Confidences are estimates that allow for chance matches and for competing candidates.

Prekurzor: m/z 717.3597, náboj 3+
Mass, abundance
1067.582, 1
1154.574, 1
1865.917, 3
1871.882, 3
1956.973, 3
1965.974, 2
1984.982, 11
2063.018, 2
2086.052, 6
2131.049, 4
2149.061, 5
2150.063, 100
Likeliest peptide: SPVGKEDRVVSPEKTM(+15.99)DIF
Match probability: 90%
PTMs: oxidation on M16; Molecular formula: C93H152N24O32S; Matched intensity: 87%; Bonds covered: 6 of 18; Precursor neutral mass: 2149.057 Da
Fragment assignments:
y17	1965.974
y18	2063.018
b10	1067.582
b11	1154.574
b17	1871.882
b18	1984.982
a18	1956.973
prec	2150.063

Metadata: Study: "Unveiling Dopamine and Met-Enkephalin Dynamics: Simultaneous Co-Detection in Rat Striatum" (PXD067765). The biological source of the sample is Rattus norvegicus. Conditions of this sample: material: striatal slice releasate; extract: C18 microbead capture. Protease treatment was omitted before the peptides were measured. Measurements were performed with timsTOF Pro 2 as the instrument.